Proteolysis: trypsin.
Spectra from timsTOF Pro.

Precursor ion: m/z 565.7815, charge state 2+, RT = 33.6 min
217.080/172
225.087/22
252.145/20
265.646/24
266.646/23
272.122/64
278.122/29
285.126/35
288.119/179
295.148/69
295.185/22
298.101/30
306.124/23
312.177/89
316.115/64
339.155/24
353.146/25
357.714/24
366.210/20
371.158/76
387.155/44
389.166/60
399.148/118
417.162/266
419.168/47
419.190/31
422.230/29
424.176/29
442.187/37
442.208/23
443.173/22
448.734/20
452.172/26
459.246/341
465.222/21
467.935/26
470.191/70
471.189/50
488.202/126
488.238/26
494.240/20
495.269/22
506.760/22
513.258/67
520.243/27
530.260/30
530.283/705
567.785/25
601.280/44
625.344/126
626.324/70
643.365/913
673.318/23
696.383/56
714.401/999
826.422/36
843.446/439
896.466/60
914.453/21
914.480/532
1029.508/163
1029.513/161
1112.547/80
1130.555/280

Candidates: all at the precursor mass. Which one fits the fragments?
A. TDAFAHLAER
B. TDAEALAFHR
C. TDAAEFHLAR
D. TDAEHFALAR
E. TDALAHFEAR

TDAEALAFHR, option B. b and y ions with a match: 8 for A, 14 for B, 8 for C, 8 for D and 6 for E.

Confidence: 0.99
Assignments:
b2 217.080
AEA internal 272.122
b3 288.119
y2-NH3 295.148
DAE-H2O internal 298.101
y2 312.177
DAE internal 316.115
a4 389.166
b4-H2O 399.148
b4 417.162
y7 2+ 422.230
y8-H2O 2+ 448.734
y3 459.246
b5-H2O 470.191
b5 488.202
y4-NH3 513.258
y4 530.283
b6 601.280
y5 643.365
y6 714.401
y7-NH3 826.422
y7 843.446
y8-H2O 896.466
y8 914.480
y9 1029.513
prec 1130.555